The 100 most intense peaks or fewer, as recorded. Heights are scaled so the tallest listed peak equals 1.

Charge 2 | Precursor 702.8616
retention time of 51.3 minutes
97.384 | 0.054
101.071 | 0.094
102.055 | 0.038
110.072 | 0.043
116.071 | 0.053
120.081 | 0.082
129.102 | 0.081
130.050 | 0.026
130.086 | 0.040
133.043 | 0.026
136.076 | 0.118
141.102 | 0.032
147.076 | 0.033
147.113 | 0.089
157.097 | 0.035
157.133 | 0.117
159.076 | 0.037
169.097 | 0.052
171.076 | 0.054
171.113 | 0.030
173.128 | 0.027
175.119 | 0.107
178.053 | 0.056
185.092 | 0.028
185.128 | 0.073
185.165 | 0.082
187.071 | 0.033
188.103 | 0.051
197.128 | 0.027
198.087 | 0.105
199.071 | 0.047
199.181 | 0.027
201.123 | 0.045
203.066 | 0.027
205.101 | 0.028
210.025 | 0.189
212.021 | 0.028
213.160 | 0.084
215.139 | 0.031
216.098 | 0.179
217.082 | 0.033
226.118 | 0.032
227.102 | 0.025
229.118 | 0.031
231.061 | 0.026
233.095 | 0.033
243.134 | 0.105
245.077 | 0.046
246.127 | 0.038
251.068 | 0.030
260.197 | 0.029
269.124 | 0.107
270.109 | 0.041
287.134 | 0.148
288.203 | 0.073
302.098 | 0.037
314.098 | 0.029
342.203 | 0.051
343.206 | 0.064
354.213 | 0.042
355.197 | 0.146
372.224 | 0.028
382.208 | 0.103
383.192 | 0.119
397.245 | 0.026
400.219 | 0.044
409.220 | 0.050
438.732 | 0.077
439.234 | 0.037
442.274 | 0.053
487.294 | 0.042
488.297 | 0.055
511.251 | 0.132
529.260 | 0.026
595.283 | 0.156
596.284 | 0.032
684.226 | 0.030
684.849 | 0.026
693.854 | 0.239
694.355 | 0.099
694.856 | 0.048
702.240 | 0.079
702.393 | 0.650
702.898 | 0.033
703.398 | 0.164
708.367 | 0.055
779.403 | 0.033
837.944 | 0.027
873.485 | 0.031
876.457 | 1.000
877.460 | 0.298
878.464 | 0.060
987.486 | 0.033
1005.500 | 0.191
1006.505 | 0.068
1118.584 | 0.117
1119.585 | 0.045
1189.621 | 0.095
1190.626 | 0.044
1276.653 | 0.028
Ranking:
  QSALEPAIGEYAR [very strong, 99%]
Modified residues: none
Molecular formula: C61H97N17O21
Backbone bonds with an ion: 10 of 12
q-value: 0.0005
Precursor neutral mass: 1403.709 Da
Termini: one end was not made by the enzyme
Order not fixed by the main ion series: G9-E10, Y11-A12
Peak annotations:
y1	175.119
y3	409.220
y5	595.283
y6	708.367
y7	779.403
y8	876.457
y8²⁺	438.732
y9	1005.500
y10	1118.584
y11	1189.621
y12	1276.653
b2	216.098
b3	287.134
b4	400.219
b5	529.260
y9-H2O	987.486
b2-H2O	198.087
b2-NH3	199.071
b3-H2O	269.124
b3-NH3	270.109
b4-H2O	382.208
b4-NH3	383.192
b5-H2O	511.251
a1	101.071
a2	188.103
a4	372.224
parent-H2O²⁺	693.854
int. PA-CO	141.102
int. AL-CO	157.133
int. SA	159.076
int. PA	169.097
int. IG	171.113
int. AL	185.128
int. GE	187.071
int. LE-CO	215.139
int. EP	227.102
int. LE	243.134
Imm-E	102.055
Imm-Y	136.076
y8²⁺ 13C	439.234
y5 13C	596.284
parent-H2O²⁺ 13C	694.355
parent-H2O²⁺ 13C2	694.856
y8 13C	877.460
y8 13C2	878.464
y9 13C	1006.505
y10 13C	1119.585
y11 13C	1190.626

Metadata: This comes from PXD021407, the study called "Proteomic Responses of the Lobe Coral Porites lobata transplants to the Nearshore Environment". Sample species: Porites lobata. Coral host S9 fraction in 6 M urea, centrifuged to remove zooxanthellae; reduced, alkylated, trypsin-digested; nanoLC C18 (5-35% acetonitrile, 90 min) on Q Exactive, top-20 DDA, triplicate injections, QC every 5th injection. Proteins were subjected to digestion with trypsin. Run on Q Exactive, fragmented with HCD.